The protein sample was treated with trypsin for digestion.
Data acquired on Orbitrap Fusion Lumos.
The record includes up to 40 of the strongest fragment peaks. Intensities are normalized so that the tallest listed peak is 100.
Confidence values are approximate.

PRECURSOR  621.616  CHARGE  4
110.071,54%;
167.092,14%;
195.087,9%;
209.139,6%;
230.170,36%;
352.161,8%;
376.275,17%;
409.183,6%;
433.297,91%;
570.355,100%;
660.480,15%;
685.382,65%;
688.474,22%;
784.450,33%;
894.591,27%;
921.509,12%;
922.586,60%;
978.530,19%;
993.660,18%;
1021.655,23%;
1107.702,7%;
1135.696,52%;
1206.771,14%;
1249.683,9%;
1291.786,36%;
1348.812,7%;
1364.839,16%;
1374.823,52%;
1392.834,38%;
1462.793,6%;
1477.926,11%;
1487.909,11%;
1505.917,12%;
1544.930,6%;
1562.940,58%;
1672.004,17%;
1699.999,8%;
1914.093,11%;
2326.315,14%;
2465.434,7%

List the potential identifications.
(+229.16)-TK(+229.16)PHVNVGTIGHVDHGK(+229.16)
Estimated confidence: 0.99
Other possibilities: -

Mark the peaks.
imm H at 110.07 | GH-CO internal at 167.09 | GH internal at 195.09 | cleaved tag at 230.17 | HVD internal at 352.16 | y1 at 376.28 | GHVD internal at 409.18 | y2 at 433.30 | y3 at 570.36 | a2 at 660.48 | y4 at 685.38 | b2 at 688.47 | y5 at 784.45 | a4 at 894.59 | y6 at 921.51 | b4 at 922.59 | y7 at 978.53 | a5 at 993.66 | b5 at 1021.66 | a6 at 1107.70 | b6 at 1135.70 | y10 at 1249.68 | b8 at 1291.79 | a9 at 1364.84 | b9-H2O at 1374.82 | b9 at 1392.83 | y12 at 1462.79 | a10 at 1477.93 | b10-H2O at 1487.91 | b10 at 1505.92 | b11-H2O at 1544.93 | b11 at 1562.94 | a12 at 1672.00 | b12 at 1700.00 | b14 at 1914.09

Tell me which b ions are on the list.
b2, b4, b5, b6, b8, b9, b10, b11, b12 and b14.